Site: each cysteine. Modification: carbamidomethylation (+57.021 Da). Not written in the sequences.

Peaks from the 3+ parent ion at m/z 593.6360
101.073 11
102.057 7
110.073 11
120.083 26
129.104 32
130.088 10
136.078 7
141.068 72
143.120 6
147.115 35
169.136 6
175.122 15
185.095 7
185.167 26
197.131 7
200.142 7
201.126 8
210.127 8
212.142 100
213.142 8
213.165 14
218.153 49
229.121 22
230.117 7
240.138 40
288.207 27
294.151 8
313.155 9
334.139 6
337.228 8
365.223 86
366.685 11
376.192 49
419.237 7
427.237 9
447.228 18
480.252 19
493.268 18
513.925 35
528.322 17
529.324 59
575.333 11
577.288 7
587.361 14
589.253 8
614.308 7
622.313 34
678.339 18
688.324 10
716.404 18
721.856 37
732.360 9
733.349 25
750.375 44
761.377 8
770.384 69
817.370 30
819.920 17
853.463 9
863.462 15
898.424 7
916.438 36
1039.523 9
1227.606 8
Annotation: {"y1 +K": 147.115, "y2 +A": 218.153, "y5 +SST": 493.268, "y6 +E": 622.313, "y7 +Q": 750.375, "y8 +I": 863.462, "b5": 589.253, "b6 +V": 688.324, "b7 +E": 817.370, "b8 +V": 916.438, "y1-H2O": 129.104, "y1-NH3": 130.088, "y2-H2O": 200.142, "y2-NH3": 201.126, "y7-H2O": 732.360, "y7-NH3": 733.349, "y7-H2O++": 366.685, "b8-H2O": 898.424, "imm Q": 101.073, "imm E": 102.057}
Peptide call: SDEKEVEVIQESSTAK
Estimated probability: 0.99
PTMs: none; Theoretical neutral mass: 1777.8582 Da; Precursor error: +15.7 ppm; Bonds covered: 9 of 15; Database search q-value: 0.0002; From protein: YutD family protein (RAK27_00070, A0AAW9JXW3); Residues: 2-17; Measured neutral mass: 1777.886 Da; Residues whose order the peaks leave open: S1-E5, S12-T14

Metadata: Sample conditions: material: bacterial cells; medium: meat simulation medium; time: exponential growth phase. The digesting enzyme was trypsin. These are HCD spectra acquired on Q Exactive HF-X.